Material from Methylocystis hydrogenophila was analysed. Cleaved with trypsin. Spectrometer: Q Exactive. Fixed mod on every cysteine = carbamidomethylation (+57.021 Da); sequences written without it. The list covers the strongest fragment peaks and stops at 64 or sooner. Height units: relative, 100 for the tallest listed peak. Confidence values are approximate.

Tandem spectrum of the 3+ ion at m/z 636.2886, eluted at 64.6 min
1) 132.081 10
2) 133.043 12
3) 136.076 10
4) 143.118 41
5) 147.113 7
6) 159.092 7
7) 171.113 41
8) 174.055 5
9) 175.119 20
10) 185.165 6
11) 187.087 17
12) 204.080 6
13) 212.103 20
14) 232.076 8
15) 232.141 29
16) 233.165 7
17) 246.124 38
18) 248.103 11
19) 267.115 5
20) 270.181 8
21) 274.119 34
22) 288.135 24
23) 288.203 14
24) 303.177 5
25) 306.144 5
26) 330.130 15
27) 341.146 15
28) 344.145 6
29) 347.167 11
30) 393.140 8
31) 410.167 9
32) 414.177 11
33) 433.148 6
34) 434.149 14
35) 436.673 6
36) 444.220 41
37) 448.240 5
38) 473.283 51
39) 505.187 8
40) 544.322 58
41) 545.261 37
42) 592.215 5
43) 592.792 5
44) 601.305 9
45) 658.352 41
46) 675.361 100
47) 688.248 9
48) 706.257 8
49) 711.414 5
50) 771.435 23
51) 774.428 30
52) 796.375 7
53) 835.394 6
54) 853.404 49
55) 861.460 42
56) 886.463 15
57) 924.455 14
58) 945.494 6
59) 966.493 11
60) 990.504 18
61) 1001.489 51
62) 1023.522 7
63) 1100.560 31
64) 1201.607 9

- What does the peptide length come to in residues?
  Peptide length = 17 residues.

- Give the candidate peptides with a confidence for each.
  * SWCASNPNESVMAGLQR - very strong, 99%

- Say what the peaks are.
  imm(C(cam)) 133.043 | imm(W) 159.092 | y1 175.119 | a2 246.124 | b2 274.119 | y2 303.177 | int. PNE 341.146 | int. CASN 433.148 | b3 434.149 | y4 473.283 | b4 505.187 | y5 544.322 | b5 592.215 | y11-NH3 2+ 592.792 | y11 2+ 601.305 | y6 675.361 | b6-H2O 688.248 | b6 706.257 | y7 774.428 | y8 861.460 | y9 990.504 | y11 1201.607

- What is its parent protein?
  HdeA/HdeB family protein (EHO51_11260, A0A3G8M5X2, Methylocystis rosea), residues 77 to 93.

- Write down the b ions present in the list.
  b2, b3, b4, b5 and b6.